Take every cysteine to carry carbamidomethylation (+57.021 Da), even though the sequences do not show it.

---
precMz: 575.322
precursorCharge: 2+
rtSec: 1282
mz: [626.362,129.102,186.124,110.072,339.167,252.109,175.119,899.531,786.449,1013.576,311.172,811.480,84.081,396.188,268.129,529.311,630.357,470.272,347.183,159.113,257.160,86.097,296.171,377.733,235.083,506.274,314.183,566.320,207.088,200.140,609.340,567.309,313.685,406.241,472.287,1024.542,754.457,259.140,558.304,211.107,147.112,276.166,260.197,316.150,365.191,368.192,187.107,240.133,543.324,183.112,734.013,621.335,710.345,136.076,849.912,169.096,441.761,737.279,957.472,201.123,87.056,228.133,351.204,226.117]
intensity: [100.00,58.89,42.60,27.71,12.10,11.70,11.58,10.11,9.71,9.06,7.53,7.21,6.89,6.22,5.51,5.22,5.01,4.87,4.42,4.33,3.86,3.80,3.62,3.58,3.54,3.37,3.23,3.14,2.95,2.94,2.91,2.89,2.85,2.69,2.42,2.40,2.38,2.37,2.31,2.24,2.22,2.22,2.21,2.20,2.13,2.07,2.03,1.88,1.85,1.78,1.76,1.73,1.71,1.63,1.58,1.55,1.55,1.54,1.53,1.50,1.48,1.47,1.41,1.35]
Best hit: [-17.0265]-QVGAGKPGPVTR
Confidence: high, 99%
PTMs: cyclisation to pyroglutamate on the N-terminus
Molecular formula: C50H84N16O15
Monoisotopic mass: 1148.6302 Da
Backbone bonds with an ion: 9 of 11
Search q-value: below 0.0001
Protein: Branched-chain-amino-acid aminotransferase (ilvE, Q0RDJ5)
Protein positions: 261-272
Organism: Frankia alni
Neutral mass: 1148.629 Da
Order not shown by the fragments: Q1-V2, P9-V10
Assignments:
626.362	y6
186.124	int GK
339.167	b4
175.119	y1
311.172	b7²⁺
811.480	y8
84.081	imm K-NH3
396.188	b5
268.129	b3
529.311	y5
470.272	y10²⁺
257.160	int AGK
377.733	y7²⁺
506.274	b6-H2O
314.183	int GAGK
566.320	precursor-H2O²⁺
609.340	y6-NH3
313.685	y6²⁺
406.241	y8²⁺
472.287	y4
754.457	y7
259.140	y2-NH3
211.107	b2
276.166	y2
368.192	a5
240.133	a3
183.112	a2
621.335	b7
441.761	y9²⁺
201.123	int VT
228.133	int VGA
351.204	int PGPV

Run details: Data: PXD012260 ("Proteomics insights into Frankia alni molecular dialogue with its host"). This sample is of Frankia alni ACN14a origin. Conditions of this sample: strain: ACN14a. The digest was prepared with trypsin. MS/MS acquired on Q Exactive.